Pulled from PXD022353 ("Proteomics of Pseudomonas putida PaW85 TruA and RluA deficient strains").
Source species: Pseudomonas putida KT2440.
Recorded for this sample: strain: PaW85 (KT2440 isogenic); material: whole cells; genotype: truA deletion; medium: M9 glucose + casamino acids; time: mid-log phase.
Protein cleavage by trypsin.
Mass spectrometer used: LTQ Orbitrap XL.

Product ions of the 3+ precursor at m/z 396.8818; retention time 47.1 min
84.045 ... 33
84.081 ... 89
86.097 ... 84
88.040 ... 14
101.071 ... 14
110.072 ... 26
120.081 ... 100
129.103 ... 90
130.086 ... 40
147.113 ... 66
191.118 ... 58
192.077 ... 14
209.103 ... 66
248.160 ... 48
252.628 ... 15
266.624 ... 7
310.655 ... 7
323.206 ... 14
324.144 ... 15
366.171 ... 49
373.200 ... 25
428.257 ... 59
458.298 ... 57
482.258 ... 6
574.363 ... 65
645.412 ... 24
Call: AHWHAQPLTK (99%)
Mods: none
Precursor mass error: +3.0 ppm
Bond coverage: 6 of 9
From protein: Riboflavin biosynthesis protein (ribF, Q88Q93)
Location: 304-313
Taxon: Pseudomonas putida
Neutral mass: 1187.624 Da
Order not fixed by the main ion series: W3-H4, A5-Q6, P7-L8
Ion assignments:
84.045 ... 33 "immonium Q-NH3"
84.081 ... 89 "immonium K-NH3"
86.097 ... 84 "immonium L/I"
88.040 ... 14 "none"
101.071 ... 14 "immonium Q"
110.072 ... 26 "immonium H"
120.081 ... 100 "none"
129.103 ... 90 "y1-H2O"
130.086 ... 40 "y1-NH3"
147.113 ... 66 "y1"
191.118 ... 58 "none"
192.077 ... 14 "none"
209.103 ... 66 "b2"
248.160 ... 48 "y2"
252.628 ... 15 "none"
266.624 ... 7 "b4²⁺"
310.655 ... 7 "none"
323.206 ... 14 "none"
324.144 ... 15 "internal-HW"
366.171 ... 49 "b6²⁺"
373.200 ... 25 "y9³⁺"
428.257 ... 59 "none"
458.298 ... 57 "y4"
482.258 ... 6 "y8-NH3²⁺"
574.363 ... 65 "none"
645.412 ... 24 "none"